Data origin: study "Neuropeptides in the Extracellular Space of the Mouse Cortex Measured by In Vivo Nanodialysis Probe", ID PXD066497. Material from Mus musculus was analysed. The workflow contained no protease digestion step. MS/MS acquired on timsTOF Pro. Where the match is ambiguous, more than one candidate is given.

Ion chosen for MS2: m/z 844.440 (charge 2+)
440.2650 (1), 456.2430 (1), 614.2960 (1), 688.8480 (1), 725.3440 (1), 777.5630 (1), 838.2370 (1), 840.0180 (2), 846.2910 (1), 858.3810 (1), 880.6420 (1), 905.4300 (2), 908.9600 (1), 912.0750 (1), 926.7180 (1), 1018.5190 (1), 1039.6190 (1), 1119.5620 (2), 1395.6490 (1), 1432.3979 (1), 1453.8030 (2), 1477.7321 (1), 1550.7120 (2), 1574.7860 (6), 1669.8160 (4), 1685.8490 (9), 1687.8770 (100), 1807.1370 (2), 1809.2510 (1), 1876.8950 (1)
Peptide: LPTKETIEQEKRSE 90%
Monoisotopic mass: 1686.8788 Da | Matched intensity: 75% | Bond coverage: 7 of 13 | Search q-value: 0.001 | Protein match: Thymosin beta-10 (Tmsb10, Q6ZWY8) | Position in protein: 29-42
What each peak is: y11²⁺ (688.85), y7 (905.43), y8 (1018.52), y9 (1119.56), b12 (1453.80), y12 (1477.73), y13 (1574.79), parent (1687.88)